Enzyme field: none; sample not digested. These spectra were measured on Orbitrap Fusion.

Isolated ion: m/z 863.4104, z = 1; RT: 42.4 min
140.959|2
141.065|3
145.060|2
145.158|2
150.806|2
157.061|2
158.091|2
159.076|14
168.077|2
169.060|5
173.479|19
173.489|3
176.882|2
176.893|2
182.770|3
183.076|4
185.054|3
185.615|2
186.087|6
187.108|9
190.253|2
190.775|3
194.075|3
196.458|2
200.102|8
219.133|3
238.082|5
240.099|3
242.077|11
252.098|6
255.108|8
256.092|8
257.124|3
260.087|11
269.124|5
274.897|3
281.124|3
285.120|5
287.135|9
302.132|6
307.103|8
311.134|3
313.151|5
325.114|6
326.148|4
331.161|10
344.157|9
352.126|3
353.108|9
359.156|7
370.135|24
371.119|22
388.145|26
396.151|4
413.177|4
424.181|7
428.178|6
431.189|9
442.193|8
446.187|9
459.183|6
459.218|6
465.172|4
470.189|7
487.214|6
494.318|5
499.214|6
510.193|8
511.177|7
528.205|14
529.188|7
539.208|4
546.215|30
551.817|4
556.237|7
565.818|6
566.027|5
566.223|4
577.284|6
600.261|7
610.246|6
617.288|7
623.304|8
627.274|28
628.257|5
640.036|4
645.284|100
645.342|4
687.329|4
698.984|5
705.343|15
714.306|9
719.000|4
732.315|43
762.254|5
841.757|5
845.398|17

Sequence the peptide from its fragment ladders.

The precursor m/z of 863.4104 at charge 1+ translates to a neutral mass of 862.403 Da.

The y ladder begins at 19.018 (water plus a proton) and is read from the C-terminus:
y2 219.133: +200.115 = a mass that would fit L/I + S, or T + V
y? 577.284: +358.151 = a gap, not read here
y? 705.343: +128.059 = Q
What is left from the last y ion to MH+: 158.07 = a mass that would fit A + S, or G + T

Starting from a proton (1.007), the b series reads from the N-terminus:
b2 159.076: +158.069 = a mass that would fit A + S, or G + T
b3 287.135: +128.059 = Q
b4 344.157: +57.022 = G
b5 431.189: +87.032 = S
b6 546.215: +115.026 = D
b7 645.284: +99.069 = V
b8 732.315: +87.031 = S
Going from the last b ion to the whole peptide (MH+ minus water): 113.08 = L/I

Partial sequence: {158.069}QGSDVSL. I and L are not distinguished.

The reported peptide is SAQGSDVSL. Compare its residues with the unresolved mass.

SA weighs 158.069, for the gap of 158.069.
Total: 862.403 Da calculated, 862.403 Da from the precursor.

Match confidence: secure, 99%
Fragment matches:
- 145.060: int GS
- 158.091: int QG-CO
- 159.076: b2
- 186.087: int QG
- 187.108: int VS
- 200.102: int AQ
- 219.133: y2
- 242.077: int GSD-H2O
- 257.124: int AQG
- 260.087: int GSD
- 287.135: b3
- 302.132: int SDV
- 326.148: b4-H2O
- 344.157: b4
- 359.156: int GSDV
- 388.145: int QGSD
- 413.177: b5-H2O
- 431.189: b5
- 528.205: b6-H2O
- 529.188: b6-NH3
- 546.215: b6
- 577.284: y6
- 617.288: a7
- 627.274: b7-H2O
- 628.257: b7-NH3
- 645.284: b7
- 687.329: y7-H2O
- 705.343: y7
- 714.306: b8-H2O
- 732.315: b8
- 845.398: precursor-H2O